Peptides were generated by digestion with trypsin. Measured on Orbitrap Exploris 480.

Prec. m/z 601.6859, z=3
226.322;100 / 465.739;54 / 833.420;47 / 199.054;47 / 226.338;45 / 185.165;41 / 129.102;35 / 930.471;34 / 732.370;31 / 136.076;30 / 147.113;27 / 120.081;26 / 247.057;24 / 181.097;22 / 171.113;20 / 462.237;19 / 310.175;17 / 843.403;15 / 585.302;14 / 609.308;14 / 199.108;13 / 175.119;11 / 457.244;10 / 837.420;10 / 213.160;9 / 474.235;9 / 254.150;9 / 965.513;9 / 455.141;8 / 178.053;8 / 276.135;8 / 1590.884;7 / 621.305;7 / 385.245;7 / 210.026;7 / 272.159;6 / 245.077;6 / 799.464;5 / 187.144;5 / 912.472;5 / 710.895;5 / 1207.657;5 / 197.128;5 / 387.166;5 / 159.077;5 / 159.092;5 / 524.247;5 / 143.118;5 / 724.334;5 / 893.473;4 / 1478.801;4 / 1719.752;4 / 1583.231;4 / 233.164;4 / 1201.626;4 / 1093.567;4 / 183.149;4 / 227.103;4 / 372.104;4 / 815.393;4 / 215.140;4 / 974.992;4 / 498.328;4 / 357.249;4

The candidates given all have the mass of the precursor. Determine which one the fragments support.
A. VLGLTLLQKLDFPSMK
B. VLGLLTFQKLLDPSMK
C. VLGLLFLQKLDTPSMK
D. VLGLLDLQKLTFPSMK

A, peptide VLGLTLLQKLDFPSMK. Matched b and y ions by option: 10 for A, 5 for B, 5 for C and 6 for D.

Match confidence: 99%
Peak labels: {"y1": 147.113, "y4": 462.237, "y5": 609.308, "y6": 724.334, "y7": 837.420, "y8": 965.513, "y9": 1093.567, "y12²⁺": 710.895, "y14": 1590.884, "b2": 213.160, "y1-H2O": 129.102, "a2": 185.165, "F immonium": 120.081}